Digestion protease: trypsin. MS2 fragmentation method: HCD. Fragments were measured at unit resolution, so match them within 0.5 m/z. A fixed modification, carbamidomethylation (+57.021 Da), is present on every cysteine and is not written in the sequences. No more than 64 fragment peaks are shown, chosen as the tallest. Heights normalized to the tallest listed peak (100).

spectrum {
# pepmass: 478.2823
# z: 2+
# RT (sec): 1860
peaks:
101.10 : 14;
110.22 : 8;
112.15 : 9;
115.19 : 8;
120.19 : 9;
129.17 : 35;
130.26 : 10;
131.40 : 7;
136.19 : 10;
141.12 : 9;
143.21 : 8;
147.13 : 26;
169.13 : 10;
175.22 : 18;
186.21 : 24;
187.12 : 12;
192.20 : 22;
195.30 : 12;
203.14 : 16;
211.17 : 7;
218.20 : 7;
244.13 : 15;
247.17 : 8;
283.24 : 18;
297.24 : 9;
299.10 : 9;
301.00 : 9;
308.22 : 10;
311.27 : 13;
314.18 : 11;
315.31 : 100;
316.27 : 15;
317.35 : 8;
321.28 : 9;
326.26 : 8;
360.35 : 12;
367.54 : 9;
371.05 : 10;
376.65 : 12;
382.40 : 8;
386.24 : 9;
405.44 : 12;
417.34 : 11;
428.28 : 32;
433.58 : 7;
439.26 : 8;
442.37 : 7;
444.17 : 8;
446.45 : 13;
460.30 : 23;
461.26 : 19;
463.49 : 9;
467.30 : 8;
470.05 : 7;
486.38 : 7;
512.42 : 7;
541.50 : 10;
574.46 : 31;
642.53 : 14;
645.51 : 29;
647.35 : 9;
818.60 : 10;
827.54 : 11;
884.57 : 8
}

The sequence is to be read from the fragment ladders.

Precursor at m/z 478.2823 and 2+, hence neutral mass 954.550 Da.

For the y series, read from the C-terminus and start from water plus a proton (19.018):
y1 147.13: +128.11 = K/Q
y2 218.20: +71.07 = A
y3 315.31: +97.11 = P
y4 428.28: +112.97 = L/I
y5 541.50: +113.22 = L/I
y6 642.53: +101.03 = T
y8 827.54: +185.01 = a gap (could be A + N, or G + K/Q, in either order)
y9 884.57: +57.03 = G
From the final y ion to the full peptide (MH+): 70.99 = A

The b ions, taken from the N-terminus, build up from a proton (1.007):
b 129.17: +128.16 = a gap (could be K/Q, or A + G, in either order)
b 186.21: +57.04 = G
b 314.18: +127.97 = K/Q

Matched peptide: AGGQTIIPAK. Calculated mass: 954.550 Da. Telling L from I or K from Q takes more than these masses.

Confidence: 0.99
Assignments: a2 101.10, b2 129.17, y1 147.13, b3 186.21, y2 218.20, b4-NH3 or y3-H2O 297.24, b4 314.18, y3 315.31, y4 428.28, y5 541.50, y6 642.53, y8 827.54, y9 884.57